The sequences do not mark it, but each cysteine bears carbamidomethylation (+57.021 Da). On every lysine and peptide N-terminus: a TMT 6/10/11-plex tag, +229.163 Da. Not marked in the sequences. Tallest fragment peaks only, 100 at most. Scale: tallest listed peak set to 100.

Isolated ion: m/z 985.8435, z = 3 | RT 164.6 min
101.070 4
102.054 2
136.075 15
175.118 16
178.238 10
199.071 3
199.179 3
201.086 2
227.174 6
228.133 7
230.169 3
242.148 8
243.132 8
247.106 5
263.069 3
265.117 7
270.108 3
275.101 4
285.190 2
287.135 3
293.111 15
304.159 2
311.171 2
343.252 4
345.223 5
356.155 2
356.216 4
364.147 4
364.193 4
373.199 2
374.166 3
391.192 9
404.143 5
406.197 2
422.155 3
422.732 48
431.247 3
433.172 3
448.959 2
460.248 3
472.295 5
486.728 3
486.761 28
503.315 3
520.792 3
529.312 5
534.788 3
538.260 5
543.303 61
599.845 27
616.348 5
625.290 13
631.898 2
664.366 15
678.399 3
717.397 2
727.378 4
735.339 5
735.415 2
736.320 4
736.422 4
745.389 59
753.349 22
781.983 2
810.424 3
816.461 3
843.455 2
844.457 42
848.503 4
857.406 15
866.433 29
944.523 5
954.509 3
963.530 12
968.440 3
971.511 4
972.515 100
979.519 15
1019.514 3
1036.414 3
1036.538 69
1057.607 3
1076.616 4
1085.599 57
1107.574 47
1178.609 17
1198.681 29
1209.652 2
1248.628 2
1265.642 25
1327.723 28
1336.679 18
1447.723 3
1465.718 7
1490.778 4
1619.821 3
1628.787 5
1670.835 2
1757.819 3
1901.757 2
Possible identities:
- LEGSEVQLLEYEASAAGLIQSFSER (prob. 99%)
Modified residues: only the fixed ones
Elemental formula: C127[13C]4H208N31[15N]O45
Calculated mass: 2954.5076 Da
Matched intensity: 71%
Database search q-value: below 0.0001
Protein: Dipeptidyl aminopeptidase III (P3H1, A0ABI8ASH2)
Position in protein: 781-805
Fragment ions:
y1: 175.118
y2: 304.159
y3: 391.192
y4: 538.260
y5: 625.290
y6: 753.349
y7: 866.433
y8: 979.519
y9: 1036.538
y10: 1107.574
y11: 1178.609
y12: 1265.642
y13: 1336.679
y14: 1465.718
y15: 1628.787
y16: 1757.819
b1: 343.252
b2: 472.295
b3: 529.312
b4: 616.348
b5: 745.389
b6: 844.457
b7: 972.515
b8: 1085.599
b9: 1198.681
b10: 1327.723
b11: 1490.778
b12: 1619.821
y2-NH3: 287.135
y3-NH3: 374.166
y6-H2O: 735.339
y6-NH3: 736.320
y9-NH3: 1019.514
y14-H2O: 1447.723
b5-H2O: 727.378
b7-H2O: 954.509
a5: 717.397
a6: 816.461
a7: 944.523
a8: 1057.607
int LL-CO: 199.179
int EA: 201.086
int LL: 227.174
int VQ: 228.133
int QL: 242.148
int LE: 243.132
int EY-CO: 265.117
int EY-H2O: 275.101
int EY: 293.111
int LLE: 356.216
int YEA: 364.147
int EYE-H2O: 404.143
int LEY: 406.197
int EYE: 422.155
imm(Q): 101.070
imm(E): 102.054
imm(Y): 136.075
whole tag: 230.169

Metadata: The sample originates from Felis catus. Experimental condition: material: kidney cortex. Proteins were proteolysed with trypsin. MS instrument: Orbitrap Fusion Lumos.